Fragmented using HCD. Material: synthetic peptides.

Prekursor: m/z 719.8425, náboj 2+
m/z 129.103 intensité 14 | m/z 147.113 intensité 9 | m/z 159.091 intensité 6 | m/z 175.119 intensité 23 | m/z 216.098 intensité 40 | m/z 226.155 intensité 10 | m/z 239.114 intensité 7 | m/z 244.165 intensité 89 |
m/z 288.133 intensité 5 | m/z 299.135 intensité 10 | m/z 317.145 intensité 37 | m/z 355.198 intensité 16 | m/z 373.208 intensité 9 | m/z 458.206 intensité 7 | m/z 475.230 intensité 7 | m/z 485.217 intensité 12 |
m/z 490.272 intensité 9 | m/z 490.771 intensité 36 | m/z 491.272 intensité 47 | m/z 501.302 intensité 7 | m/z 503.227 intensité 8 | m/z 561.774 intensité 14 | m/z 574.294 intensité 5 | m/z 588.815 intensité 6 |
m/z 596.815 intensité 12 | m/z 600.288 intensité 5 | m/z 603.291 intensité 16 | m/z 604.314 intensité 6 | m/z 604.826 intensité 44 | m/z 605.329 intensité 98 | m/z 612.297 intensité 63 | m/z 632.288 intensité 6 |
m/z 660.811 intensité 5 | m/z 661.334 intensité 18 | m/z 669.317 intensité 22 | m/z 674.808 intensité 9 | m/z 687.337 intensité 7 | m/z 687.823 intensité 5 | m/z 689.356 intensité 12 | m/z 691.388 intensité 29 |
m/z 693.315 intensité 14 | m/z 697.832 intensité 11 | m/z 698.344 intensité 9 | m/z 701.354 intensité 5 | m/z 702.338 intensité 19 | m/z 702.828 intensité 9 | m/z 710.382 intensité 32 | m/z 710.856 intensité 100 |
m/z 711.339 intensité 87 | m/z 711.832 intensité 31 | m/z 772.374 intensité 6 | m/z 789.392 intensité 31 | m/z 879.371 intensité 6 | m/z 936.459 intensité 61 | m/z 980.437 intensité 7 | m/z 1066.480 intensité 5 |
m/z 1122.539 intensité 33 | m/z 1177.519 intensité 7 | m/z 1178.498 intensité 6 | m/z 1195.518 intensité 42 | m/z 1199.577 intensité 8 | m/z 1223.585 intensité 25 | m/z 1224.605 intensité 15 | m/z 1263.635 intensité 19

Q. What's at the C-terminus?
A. Lysine, symbol K.

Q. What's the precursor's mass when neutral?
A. M = (m/z − 1.00728) × 2 = 1437.670 Da.

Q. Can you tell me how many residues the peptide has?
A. Its length is 11 residues.

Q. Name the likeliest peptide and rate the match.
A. {"TNTWFQC[Carbamidomethyl]KEPK": 0.99}

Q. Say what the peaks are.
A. y1-H2O (129.103) | y1 (147.113) | imm. W (159.091) | b2 (216.098) | y2-H2O (226.155) | y2 (244.165) | internal-TW (288.133) | b3-H2O (299.135) | b3 (317.145) | y3-H2O (355.198) | y3 (373.208) | a4 (475.230) | b4-H2O (485.217) | y4 (501.302) | b4 (503.227) | y8(2+) (561.774) | y9-H2O(2+) (603.291) | y9(2+) (612.297) | b5-H2O (632.288) | y10-NH3(2+) (660.811) | y5 (661.334) | y10(2+) (669.317) | y6 (789.392) | y7 (936.459) | b8 (1066.480) | y8 (1122.539) | b9-NH3 (1178.498) | b9 (1195.518) | y9 (1223.585)

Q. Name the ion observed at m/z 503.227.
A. What appears at m/z 503.227 is b4, namely the first 4 residues (TNTW), charge 1+.

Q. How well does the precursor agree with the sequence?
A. From the calculated m/z, 719.8428, an error of -0.4 ppm follows.